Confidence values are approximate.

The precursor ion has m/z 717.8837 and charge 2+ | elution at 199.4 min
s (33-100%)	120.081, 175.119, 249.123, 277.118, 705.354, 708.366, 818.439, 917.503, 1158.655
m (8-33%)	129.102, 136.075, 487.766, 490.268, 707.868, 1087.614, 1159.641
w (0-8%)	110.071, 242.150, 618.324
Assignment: FEAGLVLSGWEVK (prob. 99%)
Precursor mass error: -1.8 ppm; Intensity explained: 77%; Bonds covered: 6 of 12; Protein: SsrA-binding protein (smpB, Q88DT6); Measured neutral mass: 1433.753 Da
Fragment assignments: {"120.081": "imm. F", "249.123": "a2", "277.118": "b2", "818.439": "y7", "1158.655": "y11", "917.503": "y8", "705.354": "y6", "1087.614": "y10", "129.102": "y1-H2O", "618.324": "y5", "242.150": "internal AGL"}

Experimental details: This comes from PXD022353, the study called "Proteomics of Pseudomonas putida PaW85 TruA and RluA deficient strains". The sample was prepared from Pseudomonas putida KT2440. Conditions of this sample: strain: PaW85 (KT2440 isogenic); material: whole cells; genotype: wild type; medium: M9 glucose + casamino acids; time: mid-log phase. Proteins were cut into peptides with trypsin. Measured on LTQ Orbitrap XL.